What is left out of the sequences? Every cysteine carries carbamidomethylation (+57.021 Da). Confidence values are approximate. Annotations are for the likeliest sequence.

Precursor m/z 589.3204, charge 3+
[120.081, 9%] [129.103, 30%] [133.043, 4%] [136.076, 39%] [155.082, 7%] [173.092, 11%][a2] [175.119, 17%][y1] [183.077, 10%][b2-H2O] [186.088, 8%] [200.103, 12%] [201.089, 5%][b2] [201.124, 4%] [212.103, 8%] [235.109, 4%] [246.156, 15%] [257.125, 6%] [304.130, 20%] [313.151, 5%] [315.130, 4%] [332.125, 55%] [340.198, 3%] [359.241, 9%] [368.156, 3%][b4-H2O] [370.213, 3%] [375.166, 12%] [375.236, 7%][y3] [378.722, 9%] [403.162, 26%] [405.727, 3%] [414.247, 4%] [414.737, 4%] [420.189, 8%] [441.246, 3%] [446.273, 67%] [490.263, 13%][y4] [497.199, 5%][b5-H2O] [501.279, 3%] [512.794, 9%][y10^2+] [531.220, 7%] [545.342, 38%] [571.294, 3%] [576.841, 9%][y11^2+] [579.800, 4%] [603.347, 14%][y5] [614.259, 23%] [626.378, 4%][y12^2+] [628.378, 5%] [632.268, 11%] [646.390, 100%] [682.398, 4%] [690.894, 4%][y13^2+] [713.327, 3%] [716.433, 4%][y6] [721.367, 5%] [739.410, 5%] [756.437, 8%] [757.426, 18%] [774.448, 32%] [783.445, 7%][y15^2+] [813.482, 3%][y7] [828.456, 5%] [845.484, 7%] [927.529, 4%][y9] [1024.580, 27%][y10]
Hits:
* EAGQEVKPGGPLIDLSR - very high, 99%
Molecular formula: C76H128N22O26
Precursor error: +1.3 ppm
Explained intensity: 19%
Bond coverage: 12 of 16
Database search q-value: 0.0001
Measured neutral mass: 1764.939 Da
Stretches of unproven order: E1-A2, G3-Q4, L15-S16

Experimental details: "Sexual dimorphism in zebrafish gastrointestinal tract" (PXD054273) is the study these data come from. Species of origin: Danio rerio. enzyme=trypsin. Instrument: Q Exactive HF, HCD.